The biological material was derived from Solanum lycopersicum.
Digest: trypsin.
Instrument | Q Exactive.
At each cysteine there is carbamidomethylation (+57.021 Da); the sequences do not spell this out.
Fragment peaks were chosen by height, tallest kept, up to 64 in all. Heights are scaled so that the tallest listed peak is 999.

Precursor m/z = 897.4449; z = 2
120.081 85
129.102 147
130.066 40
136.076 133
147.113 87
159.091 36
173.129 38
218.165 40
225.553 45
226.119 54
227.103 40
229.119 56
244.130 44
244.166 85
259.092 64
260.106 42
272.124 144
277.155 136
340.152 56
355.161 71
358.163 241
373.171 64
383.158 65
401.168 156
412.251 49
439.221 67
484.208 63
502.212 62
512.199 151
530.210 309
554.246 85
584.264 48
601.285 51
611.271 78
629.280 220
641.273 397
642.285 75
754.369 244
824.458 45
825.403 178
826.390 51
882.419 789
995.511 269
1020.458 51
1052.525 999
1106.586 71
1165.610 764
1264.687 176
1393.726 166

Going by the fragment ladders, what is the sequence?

The precursor at m/z 897.4449, charge 2+, has a neutral mass of 1792.875 Da.

Reading the y ions from the C-terminus, with water plus a proton (19.018) as the start:
y1 147.113: +128.095 = K
y3 439.221: +292.108 = tentatively E + Y, order unknown
y4 554.246: +115.025 = D
y5 641.273: +87.027 = S
y6 754.369: +113.096 = L/I
y7 825.403: +71.034 = A
y8 882.419: +57.016 = G
y9 995.511: +113.092 = L/I
y10 1052.525: +57.014 = G
y11 1165.610: +113.085 = L/I
y12 1264.687: +99.077 = V
y13 1393.726: +129.039 = E
Whole peptide (MH+) minus the last y ion: 400.16 = a gap of unknown composition

b series, read from the N-terminus, starting from a proton (1.007):
b? 272.124: +271.117 = tentatively D + R, order unknown
b? 401.168: +129.044 = E
b? 530.210: +129.042 = E
b? 629.280: +99.070 = V

Putting the steps together: {271.117}EEVLGLGALSD{292.108}K. This is not a full sequence. I and L are not distinguished.

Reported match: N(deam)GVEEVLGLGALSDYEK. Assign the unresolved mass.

271.117 = N(deam)GV (calculated 271.117)
292.108 = YE (calculated 292.106)
Whole peptide: calculated 1792.873 Da, measured 1792.875.

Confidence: 99%
Peak identities:
129.10 → y1-H2O
136.08 → Imm-Y
147.11 → y1
229.12 → int. VE
244.13 → a3
259.09 → int. EE
272.12 → b3
340.15 → int. VEE-H2O
358.16 → int. VEE
373.17 → a4
383.16 → b4-H2O
401.17 → b4
439.22 → y3
512.20 → b5-H2O
530.21 → b5
554.25 → y4
601.29 → a6
611.27 → b6-H2O
629.28 → b6
641.27 → y5
754.37 → y6
825.40 → y7
882.42 → y8
995.51 → y9
1052.53 → y10
1165.61 → y11
1264.69 → y12
1393.73 → y13